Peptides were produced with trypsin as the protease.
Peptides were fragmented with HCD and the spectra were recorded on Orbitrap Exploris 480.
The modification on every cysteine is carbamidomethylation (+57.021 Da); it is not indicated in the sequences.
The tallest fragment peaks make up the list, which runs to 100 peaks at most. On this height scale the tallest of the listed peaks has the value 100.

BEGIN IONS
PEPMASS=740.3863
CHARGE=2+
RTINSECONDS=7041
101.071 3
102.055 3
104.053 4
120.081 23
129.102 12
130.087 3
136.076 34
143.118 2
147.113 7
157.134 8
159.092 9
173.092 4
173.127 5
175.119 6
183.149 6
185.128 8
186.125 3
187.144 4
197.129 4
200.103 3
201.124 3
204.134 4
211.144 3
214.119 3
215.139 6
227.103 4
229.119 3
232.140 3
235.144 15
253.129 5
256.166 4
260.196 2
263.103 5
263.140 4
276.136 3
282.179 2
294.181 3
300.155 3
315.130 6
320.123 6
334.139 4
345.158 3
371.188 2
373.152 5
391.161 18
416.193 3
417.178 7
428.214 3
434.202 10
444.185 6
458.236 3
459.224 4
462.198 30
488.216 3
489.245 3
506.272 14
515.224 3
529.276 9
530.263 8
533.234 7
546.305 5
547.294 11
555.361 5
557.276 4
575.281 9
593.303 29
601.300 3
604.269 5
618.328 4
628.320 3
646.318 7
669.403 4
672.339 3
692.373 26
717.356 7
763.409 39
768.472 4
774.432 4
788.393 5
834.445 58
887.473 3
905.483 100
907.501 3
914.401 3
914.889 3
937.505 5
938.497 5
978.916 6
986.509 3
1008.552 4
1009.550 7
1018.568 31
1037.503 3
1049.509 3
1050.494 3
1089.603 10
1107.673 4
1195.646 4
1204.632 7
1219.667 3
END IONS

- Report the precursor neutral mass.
  Subtract 1.00728 from the m/z and multiply the result by 2: 1478.758 Da.

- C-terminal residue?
  That is arginine (R).

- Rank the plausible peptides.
  AGFDAIAAAVSPFSR
Certainty: 99%
Also possible: n/a

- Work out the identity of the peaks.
  101.071 = a2 | 120.081 = imm F | 157.134 = internal-AI-CO | 175.119 = y1 | 185.128 = internal-AI | 214.119 = internal-AAA | 256.166 = internal-AIA | 263.103 = internal-FD | 276.136 = b3 | 300.155 = internal-DAI | 320.123 = internal-GFD | 334.139 = internal-FDA | 373.152 = b4-H2O | 391.161 = b4 | 434.202 = a5 | 444.185 = b5-H2O | 462.198 = b5 | 489.245 = y4-NH3 | 506.272 = y4 | 557.276 = b6-H2O | 575.281 = b6 | 593.303 = y5 | 618.328 = a7 | 646.318 = b7 | 692.373 = y6 | 717.356 = b8 | 763.409 = y7 | 788.393 = b9 | 834.445 = y8 | 905.483 = y9 | 1018.568 = y10 | 1089.603 = y11 | 1204.632 = y12

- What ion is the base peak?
  m/z 905.483 is due to y9, that is, the last 9 residues (AAAVSPFSR), charge 1+.

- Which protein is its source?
  TetR family transcriptional regulator (RL1217, Q1MJZ7, Rhizobium johnstonii), residues 133 to 147; the same sequence is also encoded elsewhere (other genes: 2).

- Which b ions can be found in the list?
  b3, b4, b5, b6, b7, b8 and b9.

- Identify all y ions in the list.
  y1, y4, y5, y6, y7, y8, y9, y10, y11 and y12.